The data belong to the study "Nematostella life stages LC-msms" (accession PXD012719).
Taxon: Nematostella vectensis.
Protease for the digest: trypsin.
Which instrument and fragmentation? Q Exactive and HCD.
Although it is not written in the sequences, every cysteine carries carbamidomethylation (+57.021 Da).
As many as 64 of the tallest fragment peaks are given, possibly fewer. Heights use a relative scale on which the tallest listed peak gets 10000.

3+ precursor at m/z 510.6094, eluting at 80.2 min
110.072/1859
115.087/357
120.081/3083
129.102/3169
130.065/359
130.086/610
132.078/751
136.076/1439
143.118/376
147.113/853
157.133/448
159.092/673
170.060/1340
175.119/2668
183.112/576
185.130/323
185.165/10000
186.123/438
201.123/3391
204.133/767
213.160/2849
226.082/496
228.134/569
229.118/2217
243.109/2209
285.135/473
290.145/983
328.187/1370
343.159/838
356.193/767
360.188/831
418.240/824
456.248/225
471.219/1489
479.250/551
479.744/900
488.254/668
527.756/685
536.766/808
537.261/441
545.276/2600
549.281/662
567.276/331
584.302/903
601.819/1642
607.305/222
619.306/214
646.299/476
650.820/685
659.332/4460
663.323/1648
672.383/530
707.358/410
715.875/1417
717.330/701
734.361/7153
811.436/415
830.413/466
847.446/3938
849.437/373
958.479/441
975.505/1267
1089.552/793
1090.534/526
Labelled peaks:
175.12 y1 +R
290.15 y2 +D
418.24 y3 +K
549.28 y4 +M
663.32 y5 +N
734.36 y6 +A
847.45 y7 +I
975.51 y8 +Q
488.25 y8++
1089.55 y9 +N
545.28 y9++
601.82 y10++ +L
659.33 y11++ +D
715.88 y12++ +L
213.16 b2 +VL
328.19 b3 +D
646.30 y5-NH3
717.33 y6-NH3
830.41 y7-NH3
958.48 y8-NH3
479.25 y8-H2O++
479.74 y8-NH3++
536.77 y9-NH3++
650.82 y11-NH3++
707.36 y12-NH3++
185.17 a2
157.13 IA-CO internal
185.13 IA internal
201.12 LD-CO internal
228.13 LN internal
229.12 LD internal
243.11 NQ internal
343.16 DLN internal
356.19 LNQ internal
456.25 LDLN internal
471.22 DLNQ internal
Proposed sequence: VLDLNQIANMKDR, probability 0.99
Elemental formula: C64H112N20O21S | Precursor mass error: +2.1 ppm | Explained intensity: 73% | Cleavages seen: 12 of 12 | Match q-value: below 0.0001 | Organism: Nematostella vectensis | Residues whose order the peaks leave open: none